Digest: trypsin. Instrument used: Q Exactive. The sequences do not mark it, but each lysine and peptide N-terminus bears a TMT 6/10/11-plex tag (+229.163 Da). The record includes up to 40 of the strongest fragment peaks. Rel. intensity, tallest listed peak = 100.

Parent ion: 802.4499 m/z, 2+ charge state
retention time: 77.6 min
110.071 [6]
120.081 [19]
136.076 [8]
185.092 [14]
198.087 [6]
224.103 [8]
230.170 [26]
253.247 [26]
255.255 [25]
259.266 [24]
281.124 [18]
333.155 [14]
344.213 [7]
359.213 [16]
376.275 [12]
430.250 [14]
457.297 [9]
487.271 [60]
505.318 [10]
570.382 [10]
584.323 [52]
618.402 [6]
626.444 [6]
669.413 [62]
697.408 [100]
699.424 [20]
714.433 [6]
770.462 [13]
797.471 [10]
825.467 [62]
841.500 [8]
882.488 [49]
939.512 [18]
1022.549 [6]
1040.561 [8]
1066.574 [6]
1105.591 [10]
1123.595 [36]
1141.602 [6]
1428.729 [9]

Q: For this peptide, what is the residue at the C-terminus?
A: F, that is, phenylalanine.

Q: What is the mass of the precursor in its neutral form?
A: 1602.885 Da [(m/z − 1.00728) × 2].

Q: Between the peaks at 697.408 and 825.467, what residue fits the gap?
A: The interval measures 128.059 and matches glutamine (Q), residue mass 128.059.

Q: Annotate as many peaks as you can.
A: b1 +E = 359.213; b2 +A = 430.250; b3 +G = 487.271; b4 +P = 584.323; b5 +I = 697.408; b6 +Q = 825.467; b7 +G = 882.488; b8 +G = 939.512; b9 +T = 1040.561; b10 +T = 1141.602; b9-18 = 1022.549; b10-18 = 1123.595; a5 = 669.413; a6 = 797.471; imm(F) = 120.081; intact tag = 230.170

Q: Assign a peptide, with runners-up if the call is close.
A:
1) EAGPIQGGTTIIAF (99%)

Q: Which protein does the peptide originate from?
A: lactoylglutathione lyase (KIW84_040171, A0A9D5AMM0, Pisum sativum), residues 113 to 126.

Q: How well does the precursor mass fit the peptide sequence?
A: Theory gives m/z 802.4483; the error is then +2.0 ppm.

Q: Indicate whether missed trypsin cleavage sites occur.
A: No, none.